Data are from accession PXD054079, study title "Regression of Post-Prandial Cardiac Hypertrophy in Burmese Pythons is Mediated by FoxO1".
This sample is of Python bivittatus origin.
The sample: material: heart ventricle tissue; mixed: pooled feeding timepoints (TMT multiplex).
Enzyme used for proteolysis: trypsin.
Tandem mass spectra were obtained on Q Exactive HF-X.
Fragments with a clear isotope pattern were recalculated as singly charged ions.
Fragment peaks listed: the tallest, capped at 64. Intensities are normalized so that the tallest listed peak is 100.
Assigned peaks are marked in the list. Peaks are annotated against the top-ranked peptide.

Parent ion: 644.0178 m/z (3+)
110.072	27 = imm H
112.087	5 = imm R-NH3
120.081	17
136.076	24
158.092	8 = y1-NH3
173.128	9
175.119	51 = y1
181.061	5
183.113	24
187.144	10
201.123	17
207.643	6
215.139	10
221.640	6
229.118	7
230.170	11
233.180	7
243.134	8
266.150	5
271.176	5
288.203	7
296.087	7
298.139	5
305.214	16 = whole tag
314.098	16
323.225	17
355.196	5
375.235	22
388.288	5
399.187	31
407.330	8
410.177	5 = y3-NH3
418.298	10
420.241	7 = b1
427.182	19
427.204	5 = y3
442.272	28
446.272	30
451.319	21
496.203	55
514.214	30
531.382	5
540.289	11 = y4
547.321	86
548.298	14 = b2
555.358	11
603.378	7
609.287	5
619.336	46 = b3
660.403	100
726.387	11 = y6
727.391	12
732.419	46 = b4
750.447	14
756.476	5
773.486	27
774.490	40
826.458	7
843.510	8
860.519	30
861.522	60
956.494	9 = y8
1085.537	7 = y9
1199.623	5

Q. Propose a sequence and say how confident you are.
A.
1. (+304.21)-DQAILEMVSVLHDR [almost certain, 99%]

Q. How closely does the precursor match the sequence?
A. m/z calculated: 644.0178. Resulting error: +0.1 ppm.

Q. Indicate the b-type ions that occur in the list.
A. b1, b2, b3 and b4.